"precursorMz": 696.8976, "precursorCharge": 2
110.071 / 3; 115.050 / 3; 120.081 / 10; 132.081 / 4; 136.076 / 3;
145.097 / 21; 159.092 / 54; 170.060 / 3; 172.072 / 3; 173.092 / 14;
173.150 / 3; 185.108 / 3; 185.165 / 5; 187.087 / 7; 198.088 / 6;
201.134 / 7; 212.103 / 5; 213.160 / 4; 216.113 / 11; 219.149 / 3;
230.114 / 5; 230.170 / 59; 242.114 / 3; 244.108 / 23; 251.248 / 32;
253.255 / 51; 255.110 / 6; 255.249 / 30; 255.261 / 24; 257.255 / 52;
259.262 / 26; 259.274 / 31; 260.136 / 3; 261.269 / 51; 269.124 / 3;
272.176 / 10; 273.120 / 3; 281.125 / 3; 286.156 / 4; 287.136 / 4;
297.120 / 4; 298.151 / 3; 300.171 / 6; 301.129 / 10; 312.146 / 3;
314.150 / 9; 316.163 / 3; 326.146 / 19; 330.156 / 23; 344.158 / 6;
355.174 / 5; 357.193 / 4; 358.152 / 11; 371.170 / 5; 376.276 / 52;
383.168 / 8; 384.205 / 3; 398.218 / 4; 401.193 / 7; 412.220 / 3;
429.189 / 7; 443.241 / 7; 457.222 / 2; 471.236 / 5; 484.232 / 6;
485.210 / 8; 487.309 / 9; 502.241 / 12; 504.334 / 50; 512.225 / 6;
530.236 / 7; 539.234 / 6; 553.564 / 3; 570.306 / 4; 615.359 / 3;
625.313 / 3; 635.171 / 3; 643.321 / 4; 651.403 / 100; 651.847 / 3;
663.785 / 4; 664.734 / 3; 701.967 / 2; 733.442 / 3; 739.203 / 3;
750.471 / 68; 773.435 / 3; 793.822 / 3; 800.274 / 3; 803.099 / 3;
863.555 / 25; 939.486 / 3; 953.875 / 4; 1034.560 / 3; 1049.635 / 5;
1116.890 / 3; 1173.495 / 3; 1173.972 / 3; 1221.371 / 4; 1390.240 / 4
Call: TAGGGWLVFQK[TMT6plex]
Estimated confidence: 99%
Other candidates: none found
PTMs: a TMT 6/10/11-plex tag on K11
Elemental formula: C63[13C]4H102N15[15N]O16
Monoisotopic mass: 1391.7764 Da
Intensity explained: 54%
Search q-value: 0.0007
From protein: Fibrinogen C-terminal domain-containing protein (MGAL_10B038501, A0A8B6G6L1)
Residues: 115-125
Measured neutral mass: 1391.781 Da
Assignments: {"651.403": "y_3", "750.471": "y_4", "230.170": "intact tag", "159.092": "imm. W", "376.276": "y_1", "504.334": "y_2", "863.555": "y_5", "244.108": "internal GW", "145.097": "a_2", "326.146": "b_5-H2O", "173.092": "b_2", "502.241": "a_6", "358.152": "internal GGGW", "216.113": "internal GW-CO", "272.176": "internal WL-CO", "301.129": "internal GGW", "120.081": "imm. F", "487.309": "y_2-NH3", "530.236": "b_6", "300.171": "internal WL", "344.158": "b_5", "512.225": "b_6-H2O", "230.114": "b_3", "212.103": "b_3-H2O", "185.165": "internal LV-CO", "1049.635": "y_6", "213.160": "internal LV", "287.136": "b_4", "643.321": "b_7", "357.193": "internal GWL", "172.072": "internal GGG", "115.050": "internal GG", "316.163": "a_5", "733.442": "y_4-NH3", "625.313": "b_7-H2O", "269.124": "b_4-H2O"}

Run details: The material is from Mytilus galloprovincialis. Conditions of this sample: run type: fraction series; material: hemocytes; tmt mix: 5 control and 5 Vibrio splendidus infected pools; fraction: high pH fraction 7. The digesting enzyme was trypsin. MS/MS acquired on LTQ Orbitrap Elite.